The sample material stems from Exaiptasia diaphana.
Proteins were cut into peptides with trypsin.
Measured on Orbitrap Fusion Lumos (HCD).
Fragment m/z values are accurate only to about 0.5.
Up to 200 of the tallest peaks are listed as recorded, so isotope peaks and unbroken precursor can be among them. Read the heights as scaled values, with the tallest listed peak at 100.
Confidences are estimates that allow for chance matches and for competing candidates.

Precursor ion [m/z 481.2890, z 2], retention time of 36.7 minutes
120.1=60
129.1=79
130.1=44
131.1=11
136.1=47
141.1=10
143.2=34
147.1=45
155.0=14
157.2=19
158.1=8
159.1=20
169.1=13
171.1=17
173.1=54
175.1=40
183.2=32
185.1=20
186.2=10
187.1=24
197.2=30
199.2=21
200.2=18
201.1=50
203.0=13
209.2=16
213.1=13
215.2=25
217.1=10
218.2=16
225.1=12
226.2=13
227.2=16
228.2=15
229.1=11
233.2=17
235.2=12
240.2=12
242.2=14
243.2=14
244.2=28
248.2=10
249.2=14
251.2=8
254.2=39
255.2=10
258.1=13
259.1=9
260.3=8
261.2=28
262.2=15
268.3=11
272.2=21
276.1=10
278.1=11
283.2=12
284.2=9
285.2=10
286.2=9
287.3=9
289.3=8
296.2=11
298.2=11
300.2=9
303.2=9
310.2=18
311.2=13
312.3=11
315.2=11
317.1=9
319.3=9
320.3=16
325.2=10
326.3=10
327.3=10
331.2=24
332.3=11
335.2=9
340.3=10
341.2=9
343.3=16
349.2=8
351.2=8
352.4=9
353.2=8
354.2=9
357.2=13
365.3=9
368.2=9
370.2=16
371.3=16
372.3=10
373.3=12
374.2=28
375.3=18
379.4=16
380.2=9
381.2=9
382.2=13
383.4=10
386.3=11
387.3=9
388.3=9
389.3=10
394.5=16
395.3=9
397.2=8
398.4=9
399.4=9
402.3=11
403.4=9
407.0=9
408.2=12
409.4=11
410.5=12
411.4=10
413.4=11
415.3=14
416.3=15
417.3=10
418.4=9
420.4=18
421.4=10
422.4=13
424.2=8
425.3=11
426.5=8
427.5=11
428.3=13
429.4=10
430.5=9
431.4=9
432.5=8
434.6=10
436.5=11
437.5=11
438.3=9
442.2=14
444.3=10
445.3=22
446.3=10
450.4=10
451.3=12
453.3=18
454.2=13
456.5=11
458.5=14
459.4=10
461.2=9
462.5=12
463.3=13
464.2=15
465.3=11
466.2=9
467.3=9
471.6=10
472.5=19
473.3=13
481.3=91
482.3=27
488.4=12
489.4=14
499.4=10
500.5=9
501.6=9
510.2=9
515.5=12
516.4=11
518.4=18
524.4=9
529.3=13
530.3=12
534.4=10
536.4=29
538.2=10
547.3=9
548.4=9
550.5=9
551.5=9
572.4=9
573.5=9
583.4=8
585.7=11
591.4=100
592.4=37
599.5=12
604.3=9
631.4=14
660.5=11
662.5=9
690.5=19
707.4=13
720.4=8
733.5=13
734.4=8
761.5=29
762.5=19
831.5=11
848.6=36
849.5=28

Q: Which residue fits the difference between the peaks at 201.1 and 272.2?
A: Spacing 71.1 -> alanine (A), residue mass 71.0.

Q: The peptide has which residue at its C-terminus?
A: K, lysine.

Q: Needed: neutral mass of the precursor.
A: Computed: 960.563 Da. Method: (m/z − 1.00728) × 2.

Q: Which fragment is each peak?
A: 147.1 y1 | 218.2 y2 | 331.2 y3 | 591.4 y5 | 690.5 y6 | 761.5 y7 | 848.6 y8 | 201.1 b2 | 272.2 b3 | 129.1 y1-H2O | 183.2 b2-H2O | 254.2 b3-H2O | 173.1 a2 | 244.2 a3 | 472.5 precursor-H2O²⁺ | 136.1 immonium Y | 592.4 y5 13C

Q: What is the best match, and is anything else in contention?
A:
#1 LSAVPYLAK (confidence 0.99)